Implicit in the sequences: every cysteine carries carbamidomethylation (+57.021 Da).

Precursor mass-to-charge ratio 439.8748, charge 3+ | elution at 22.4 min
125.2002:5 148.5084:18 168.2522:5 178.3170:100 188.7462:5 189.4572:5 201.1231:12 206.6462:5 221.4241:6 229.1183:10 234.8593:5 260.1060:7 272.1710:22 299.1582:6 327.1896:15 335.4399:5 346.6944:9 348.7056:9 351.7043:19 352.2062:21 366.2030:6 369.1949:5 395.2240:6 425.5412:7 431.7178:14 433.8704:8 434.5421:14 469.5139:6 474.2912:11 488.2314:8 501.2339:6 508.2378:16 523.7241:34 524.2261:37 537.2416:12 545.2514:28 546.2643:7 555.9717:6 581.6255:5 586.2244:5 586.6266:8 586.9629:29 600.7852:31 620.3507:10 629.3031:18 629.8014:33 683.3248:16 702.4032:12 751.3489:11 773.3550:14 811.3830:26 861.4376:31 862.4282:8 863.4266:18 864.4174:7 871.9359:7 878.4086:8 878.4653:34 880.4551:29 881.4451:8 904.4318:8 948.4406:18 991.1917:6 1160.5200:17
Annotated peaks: 272.1710 y2, 488.2314 y7 2+, 545.2514 y8 2+, 508.2378 z4, 773.3550 z6, 537.2416 z8 2+, 229.1183 b2, 523.7241 b8 2+, 546.2643 c4, 683.3248 c5, 811.3830 c6, 948.4406 c7, 1160.5200 c9, 201.1231 a2, 433.8704 parent-H2O 3+, 524.2261 b8 2+ iso1
Proposed sequence: DINWHQHDPR
Confidence in the match: confident, 99%
Mods: none
Elemental formula: C57H80N20O17
Monoisotopic mass: 1316.6010 Da
Mass error: +1.2 ppm
Bonds covered: 8 of 9
Order not shown by the fragments: D1-I2

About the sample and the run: Peptides were generated by digestion with trypsin. The data were collected using EThcD fragmentation.